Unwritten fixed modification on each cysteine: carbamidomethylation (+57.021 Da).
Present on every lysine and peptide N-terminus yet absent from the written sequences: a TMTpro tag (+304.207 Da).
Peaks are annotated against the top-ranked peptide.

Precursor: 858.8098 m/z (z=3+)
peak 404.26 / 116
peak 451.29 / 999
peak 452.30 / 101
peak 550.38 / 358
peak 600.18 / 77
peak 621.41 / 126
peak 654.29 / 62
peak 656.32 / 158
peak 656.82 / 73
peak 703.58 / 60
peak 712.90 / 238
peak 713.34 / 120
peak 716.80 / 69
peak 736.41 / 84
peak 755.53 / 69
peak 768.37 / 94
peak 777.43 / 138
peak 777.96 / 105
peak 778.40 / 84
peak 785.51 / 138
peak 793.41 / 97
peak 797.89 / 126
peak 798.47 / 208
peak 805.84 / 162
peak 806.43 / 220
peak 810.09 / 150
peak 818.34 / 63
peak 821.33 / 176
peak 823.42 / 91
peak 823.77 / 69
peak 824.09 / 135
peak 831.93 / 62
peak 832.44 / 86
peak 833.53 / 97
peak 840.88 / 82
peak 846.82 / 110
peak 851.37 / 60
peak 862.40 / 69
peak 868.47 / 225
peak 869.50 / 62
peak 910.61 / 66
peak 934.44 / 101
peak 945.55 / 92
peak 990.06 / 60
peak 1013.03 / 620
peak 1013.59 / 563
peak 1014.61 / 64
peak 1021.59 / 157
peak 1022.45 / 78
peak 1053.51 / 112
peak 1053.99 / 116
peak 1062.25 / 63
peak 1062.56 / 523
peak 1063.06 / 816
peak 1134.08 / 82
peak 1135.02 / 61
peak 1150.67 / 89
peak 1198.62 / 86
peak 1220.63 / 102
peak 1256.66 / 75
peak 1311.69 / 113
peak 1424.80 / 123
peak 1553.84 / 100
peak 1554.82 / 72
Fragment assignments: 451.29 y1+, 550.38 y2+, 621.41 y3+, 736.41 y4+, 851.37 y5+, 1021.59 y7+, 1150.67 y8+, 910.61 y15++, 404.26 b1+, 654.29 b3+, 755.53 b4+, 868.47 b5+, 1198.62 b9+, 1311.69 b10+, 656.32 b10++, 1424.80 b11+, 712.90 b11++, 1553.84 b12+, 777.43 b12++, 806.43 b13++, 862.40 b14++, 1013.03 b17++, 1062.56 b18++, 833.53 y5-H2O+, 768.37 b12-H2O++, 1053.51 b18-H2O++, 452.30 y1+ isotope, 869.50 b5+ isotope, 1022.45 y7+ isotope, 1554.82 b12+ isotope
Putative IDs:
1. VSYTIGSGELLEGIDDAVK: very strong
Modifications: only the fixed ones
Formula: C102[13C]14H190N22[15N]4O38
Precursor error: -0.4 ppm
Explained intensity: 54%
Backbone bonds with an ion: 14 of 18
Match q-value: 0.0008
Protein: Trigger factor (tig, A0A291Q7S0)
Position in protein: 186-204
Measured neutral mass: 2573.408 Da

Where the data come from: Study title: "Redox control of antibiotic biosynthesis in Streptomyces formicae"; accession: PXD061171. The sample derives from Streptomyces formicae. The sample: material: whole-cell biomass; medium: SFM agar; time: 5 days growth. Peptides were generated by digestion with trypsin. Instrument = Orbitrap Eclipse; fragmentation = CID. Low-resolution MS/MS; allow 0.5 m/z on fragment masses.